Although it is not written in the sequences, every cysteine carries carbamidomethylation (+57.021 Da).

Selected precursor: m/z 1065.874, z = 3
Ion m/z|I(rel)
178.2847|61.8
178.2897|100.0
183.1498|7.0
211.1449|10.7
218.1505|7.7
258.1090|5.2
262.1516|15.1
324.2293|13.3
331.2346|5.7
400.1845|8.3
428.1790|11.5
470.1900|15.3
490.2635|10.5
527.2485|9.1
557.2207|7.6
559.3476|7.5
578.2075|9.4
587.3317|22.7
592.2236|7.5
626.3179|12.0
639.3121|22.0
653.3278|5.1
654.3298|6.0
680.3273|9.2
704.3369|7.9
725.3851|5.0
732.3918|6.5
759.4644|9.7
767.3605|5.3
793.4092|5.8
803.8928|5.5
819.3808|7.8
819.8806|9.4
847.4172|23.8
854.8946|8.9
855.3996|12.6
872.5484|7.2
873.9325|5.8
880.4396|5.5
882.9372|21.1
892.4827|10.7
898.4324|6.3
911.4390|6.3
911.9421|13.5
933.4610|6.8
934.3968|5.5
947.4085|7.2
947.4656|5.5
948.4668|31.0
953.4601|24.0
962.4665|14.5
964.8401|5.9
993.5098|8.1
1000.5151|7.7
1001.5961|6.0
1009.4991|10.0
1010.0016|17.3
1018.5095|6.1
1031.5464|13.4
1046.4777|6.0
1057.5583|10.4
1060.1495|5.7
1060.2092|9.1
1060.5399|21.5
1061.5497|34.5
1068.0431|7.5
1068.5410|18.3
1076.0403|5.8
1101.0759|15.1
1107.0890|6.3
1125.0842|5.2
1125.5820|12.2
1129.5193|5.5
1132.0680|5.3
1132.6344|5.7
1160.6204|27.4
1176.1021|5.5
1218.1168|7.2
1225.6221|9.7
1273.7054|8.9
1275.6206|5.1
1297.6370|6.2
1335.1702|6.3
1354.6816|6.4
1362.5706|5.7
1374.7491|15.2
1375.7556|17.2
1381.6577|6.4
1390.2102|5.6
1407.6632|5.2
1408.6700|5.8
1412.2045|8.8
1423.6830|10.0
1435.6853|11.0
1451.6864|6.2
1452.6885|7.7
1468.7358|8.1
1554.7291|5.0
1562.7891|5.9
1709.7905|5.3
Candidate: IVTFDGDREEAFAGEAITLVLTDEIDISR [probable]
PTMs: none | Chemical formula: C140H223N35O50 | Monoisotopic mass: 3194.5983 Da | Species: Escherichia coli | Stretches of unproven order: I1-A13, G14-E15, E24-I25, D26-I27, S28-R29
Ion assignments: {"int AGE": 258.11, "y2": 262.15, "y4": 490.26, "y6": 732.39, "b15(2+)": 819.38, "b15(2+) M+1": 819.88, "y7": 847.42, "b16(2+)": 854.89, "b16(2+) M+1": 855.40, "b17(2+)": 911.44, "b17(2+) M+1": 911.94, "y8": 948.47, "b19-H2O(2+)": 1009.50, "b19-NH3(2+)": 1010.00, "b19(2+)": 1018.51, "precursor-NH3(3+)": 1060.21, "precursor-NH3(3+) M+1": 1060.54, "y9": 1061.55, "b20(2+)": 1068.04, "b20(2+) M+1": 1068.54, "y10": 1160.62, "y11": 1273.71, "y12": 1374.75, "y12 M+1": 1375.76, "a13": 1423.68, "b13": 1451.69, "b13 M+1": 1452.69}

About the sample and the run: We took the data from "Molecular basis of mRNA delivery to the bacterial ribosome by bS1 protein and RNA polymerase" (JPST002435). Organism of origin: Escherichia coli. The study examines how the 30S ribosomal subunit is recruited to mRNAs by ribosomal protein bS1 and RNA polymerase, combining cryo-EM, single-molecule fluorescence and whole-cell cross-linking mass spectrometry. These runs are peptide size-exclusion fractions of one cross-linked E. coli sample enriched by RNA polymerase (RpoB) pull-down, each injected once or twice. Experimental condition: fraction: peptide SEC fraction 6. The peptides result from digestion with trypsin. How were the spectra acquired? On Orbitrap Fusion Lumos, using HCD.